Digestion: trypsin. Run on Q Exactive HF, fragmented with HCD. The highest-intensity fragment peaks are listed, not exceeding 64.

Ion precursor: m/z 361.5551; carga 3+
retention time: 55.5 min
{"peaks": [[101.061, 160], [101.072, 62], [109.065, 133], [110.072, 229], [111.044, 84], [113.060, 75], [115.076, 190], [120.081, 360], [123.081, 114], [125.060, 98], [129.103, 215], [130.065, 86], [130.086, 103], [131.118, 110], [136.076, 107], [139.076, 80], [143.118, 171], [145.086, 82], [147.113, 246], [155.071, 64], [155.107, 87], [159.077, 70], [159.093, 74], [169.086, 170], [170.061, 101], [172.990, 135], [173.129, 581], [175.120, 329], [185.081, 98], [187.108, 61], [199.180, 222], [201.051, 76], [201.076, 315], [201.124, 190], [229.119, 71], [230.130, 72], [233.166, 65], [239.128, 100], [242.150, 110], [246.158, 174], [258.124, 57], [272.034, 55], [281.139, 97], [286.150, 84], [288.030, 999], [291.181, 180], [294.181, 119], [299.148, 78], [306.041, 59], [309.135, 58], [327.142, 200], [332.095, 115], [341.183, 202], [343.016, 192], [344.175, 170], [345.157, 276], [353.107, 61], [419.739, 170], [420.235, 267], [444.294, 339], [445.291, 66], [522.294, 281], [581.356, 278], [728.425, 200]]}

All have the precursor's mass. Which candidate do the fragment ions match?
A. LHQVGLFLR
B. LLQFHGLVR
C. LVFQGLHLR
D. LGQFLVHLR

B, that is, LLQFHGLVR.

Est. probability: 0.98
Ion assignments:
Q immonium: 101.072
H immonium: 110.072
F immonium: 120.081
y1: 175.120
a2: 199.180
y5++: 291.181
y7-NH3++: 420.235
y4: 444.294
y5: 581.356
y6: 728.425